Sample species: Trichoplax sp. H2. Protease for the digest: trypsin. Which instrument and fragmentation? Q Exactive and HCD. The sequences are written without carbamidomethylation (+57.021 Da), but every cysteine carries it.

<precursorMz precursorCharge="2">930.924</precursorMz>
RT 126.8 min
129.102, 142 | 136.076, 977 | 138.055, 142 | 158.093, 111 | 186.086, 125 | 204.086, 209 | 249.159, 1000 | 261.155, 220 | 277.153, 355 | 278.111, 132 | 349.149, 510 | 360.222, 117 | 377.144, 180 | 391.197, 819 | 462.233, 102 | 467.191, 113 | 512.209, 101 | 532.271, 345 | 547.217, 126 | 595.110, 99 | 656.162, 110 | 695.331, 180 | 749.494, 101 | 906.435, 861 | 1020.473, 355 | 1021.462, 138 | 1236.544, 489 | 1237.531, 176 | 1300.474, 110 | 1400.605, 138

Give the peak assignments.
{"261.155": "y(2) +NK", "360.222": "y(3) +V", "532.271": "y(5) +GD", "695.331": "y(6) +Y", "906.435": "y(8) +PN", "1020.473": "y(9) +N", "1236.544": "y(11) +SE", "277.153": "b(2) +LY", "391.197": "b(3) +N", "462.233": "b(4) +A", "129.102": "y(1)-H2O", "249.159": "a(2)", "158.093": "int. NA-CO", "186.086": "int. NA", "278.111": "int. YN", "349.149": "int. YNA", "512.209": "int. YNAY", "547.217": "int. PNYGD", "136.076": "imm(Y)"}

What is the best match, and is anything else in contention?
LYNAYSENPNYGDVNK (high)

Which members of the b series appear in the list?
b2, b3 and b4.

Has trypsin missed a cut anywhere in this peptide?
No site was missed.